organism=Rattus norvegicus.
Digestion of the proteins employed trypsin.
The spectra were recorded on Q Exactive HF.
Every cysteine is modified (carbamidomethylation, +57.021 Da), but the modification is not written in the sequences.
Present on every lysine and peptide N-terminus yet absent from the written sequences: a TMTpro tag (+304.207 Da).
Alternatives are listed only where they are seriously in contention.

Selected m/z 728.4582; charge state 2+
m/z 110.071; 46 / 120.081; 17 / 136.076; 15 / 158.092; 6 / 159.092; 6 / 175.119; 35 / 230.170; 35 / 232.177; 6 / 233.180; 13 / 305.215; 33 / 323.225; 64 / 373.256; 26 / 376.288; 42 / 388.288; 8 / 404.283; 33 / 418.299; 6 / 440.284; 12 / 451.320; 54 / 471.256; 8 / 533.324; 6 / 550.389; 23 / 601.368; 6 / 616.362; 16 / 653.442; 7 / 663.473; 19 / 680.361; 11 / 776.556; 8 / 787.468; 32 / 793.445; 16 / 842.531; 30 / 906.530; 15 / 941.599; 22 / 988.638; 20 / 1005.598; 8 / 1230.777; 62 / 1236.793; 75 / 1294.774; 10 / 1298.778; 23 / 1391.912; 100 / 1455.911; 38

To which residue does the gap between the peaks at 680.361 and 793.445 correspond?
Taking the difference yields 113.084, in agreement with leucine or isoleucine (L/I), residue mass 113.084.

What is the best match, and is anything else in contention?
VM[Oxidation]ELLVK, 0.98

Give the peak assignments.
451.320 [y1] | 550.389 [y2] | 663.473 [y3] | 776.556 [y4] | 404.283 [b1] | 680.361 [b3] | 793.445 [b4] | 906.530 [b5] | 1005.598 [b6] | 988.638 [y6-64] | 616.362 [b3-64] | 842.531 [b5-64] | 941.599 [b6-64] | 376.288 [a1] | 1455.911 [precursor] | 305.215 [whole tag]

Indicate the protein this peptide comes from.
Ankyrin 2 (Ank2, F1M5N3), residues 409 to 415; number of other genes with the same peptide: 1.

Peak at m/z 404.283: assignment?
m/z 404.283 is labelled b1, which refers to the first residue (V), charge 1+.

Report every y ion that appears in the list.
y1, y2, y3 and y4.